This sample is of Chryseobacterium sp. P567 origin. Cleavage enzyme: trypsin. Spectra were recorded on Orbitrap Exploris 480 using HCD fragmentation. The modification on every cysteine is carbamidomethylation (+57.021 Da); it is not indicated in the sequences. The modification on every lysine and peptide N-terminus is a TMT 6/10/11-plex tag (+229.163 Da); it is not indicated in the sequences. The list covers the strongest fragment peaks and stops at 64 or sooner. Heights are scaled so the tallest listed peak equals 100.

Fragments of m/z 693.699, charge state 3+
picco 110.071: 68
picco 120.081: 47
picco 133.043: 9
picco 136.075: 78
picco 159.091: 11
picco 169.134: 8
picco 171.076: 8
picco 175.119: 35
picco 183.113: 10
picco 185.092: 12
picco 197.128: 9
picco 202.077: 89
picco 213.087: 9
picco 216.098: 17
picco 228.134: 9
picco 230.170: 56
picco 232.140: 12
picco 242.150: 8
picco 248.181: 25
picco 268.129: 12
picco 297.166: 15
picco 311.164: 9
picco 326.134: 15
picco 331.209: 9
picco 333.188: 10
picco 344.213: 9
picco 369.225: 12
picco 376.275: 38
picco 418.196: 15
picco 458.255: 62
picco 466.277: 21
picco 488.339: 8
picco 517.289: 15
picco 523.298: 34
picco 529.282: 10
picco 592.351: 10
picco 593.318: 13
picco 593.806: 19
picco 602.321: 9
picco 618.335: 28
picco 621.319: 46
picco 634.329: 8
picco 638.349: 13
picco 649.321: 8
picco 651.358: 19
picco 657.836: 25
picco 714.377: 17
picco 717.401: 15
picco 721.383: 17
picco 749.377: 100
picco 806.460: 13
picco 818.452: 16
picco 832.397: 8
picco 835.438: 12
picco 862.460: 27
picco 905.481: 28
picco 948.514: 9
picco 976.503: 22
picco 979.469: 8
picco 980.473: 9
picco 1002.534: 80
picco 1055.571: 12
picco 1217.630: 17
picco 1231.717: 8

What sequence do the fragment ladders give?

The precursor at m/z 693.699 with charge 3+ has a neutral mass of 2078.075 Da.

y ladder from the C-terminus, baseline water + proton = 19.018:
y1 175.119: +156.101 = R
y2 232.140: +57.021 = G
y3 331.209: +99.069 = V
y4 517.289: +186.080 = W
y5 618.335: +101.046 = T
y6 717.401: +99.066 = V
y7 818.452: +101.051 = T
y8 905.481: +87.029 = S
y9 1002.534: +97.053 = P
y11 1217.630: +215.096 = a gap (could be N + T, or Q + S, in either order)
The last y ion falls 861.45 short of MH+, which corresponds to a gap (residues unknown)

The b-ion series, read from the N-terminus, with a start of 1.007 (one proton):
b1 344.213: +343.206 = N with the terminal +229.16
b2 458.255: +114.042 = N
b3 621.319: +163.064 = Y
b4 749.377: +128.058 = Q
b5 862.460: +113.083 = L/I
b6 976.503: +114.043 = N

Given the precursor mass, the b ion at 976.503 and the y ion at 1002.534 break bonds that are 101.05 apart: T

NNYQINTPSTVTWVGR matches; calculated mass 2078.075 Da. The masses do not tell L from I, so that choice is not read from the ladders.

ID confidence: secure, 99%
Identified fragments:
immonium Y	136.075
immonium W	159.091
y1	175.119
internal PS	185.092
internal NT	216.098
internal IN	228.134
tag ion	230.170
y2	232.140
internal QI	242.150
y3	331.209
b1	344.213
b2	458.255
y4	517.289
a3	593.318
y5	618.335
b3	621.319
y6	717.401
a4	721.383
b4	749.377
y7	818.452
b5	862.460
y8	905.481
a6	948.514
b6	976.503
y9	1002.534
y11	1217.630